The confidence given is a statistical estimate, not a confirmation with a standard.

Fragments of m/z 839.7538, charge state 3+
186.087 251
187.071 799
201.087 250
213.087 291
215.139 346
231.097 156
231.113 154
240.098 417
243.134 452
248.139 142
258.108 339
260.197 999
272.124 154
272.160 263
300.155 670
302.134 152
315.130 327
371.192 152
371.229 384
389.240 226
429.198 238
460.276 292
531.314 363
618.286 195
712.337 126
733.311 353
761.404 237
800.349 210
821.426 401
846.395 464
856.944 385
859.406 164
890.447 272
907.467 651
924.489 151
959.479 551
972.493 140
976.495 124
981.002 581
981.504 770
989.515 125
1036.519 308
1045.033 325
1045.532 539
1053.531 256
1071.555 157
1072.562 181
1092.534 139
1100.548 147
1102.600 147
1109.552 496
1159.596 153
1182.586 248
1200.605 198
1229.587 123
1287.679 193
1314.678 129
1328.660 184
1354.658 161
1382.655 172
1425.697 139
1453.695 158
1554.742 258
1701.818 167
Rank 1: DAIEQFTAGNRPDLVETEAAELK
Confidence: almost certain, 99%
Lower-ranked matches: none found
Mods: none
Chemical formula: C108H173N29O40
Calculated mass: 2516.2395 Da
Error: +0.0 ppm
Intensity explained: 68%
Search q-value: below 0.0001
Organism: Chlorobaculum tepidum
Observed mass: 2516.240 Da
Peak labels:
* 187.07 = b2+
* 201.09 = internal EA
* 213.09 = internal PD
* 215.14 = internal IE-CO
* 231.10 = internal ET
* 240.10 = internal EQ-H2O
* 243.13 = internal IE
* 258.11 = internal EQ
* 260.20 = y2+
* 272.12 = internal EAA
* 272.16 = a3+
* 300.16 = b3+
* 302.13 = internal TEA
* 371.19 = internal IEQ
* 371.23 = y3-H2O+
* 389.24 = y3+
* 429.20 = b4+
* 460.28 = y4+
* 531.31 = y5+
* 761.40 = y7+
* 821.43 = y15++
* 856.94 = y16++
* 890.45 = y8+
* 907.47 = y17++
* 972.49 = y9-NH3+
* 981.00 = y18++
* 981.50 = y18++ iso1
* 989.52 = y9+
* 1036.52 = y19-NH3++
* 1045.03 = y19++
* 1045.53 = y19++ iso1
* 1100.55 = y20-H2O++
* 1102.60 = y10+
* 1109.55 = y20++
* 1200.61 = y11-NH3+
* 1314.68 = y12+

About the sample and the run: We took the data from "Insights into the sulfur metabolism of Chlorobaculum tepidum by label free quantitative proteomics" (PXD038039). Species of origin: Chlorobaculum tepidum TLS. Sample details: material: whole cell lysate; time: 20 hours post incubation. The proteins were cleaved with trypsin. Method used for fragmentation: HCD.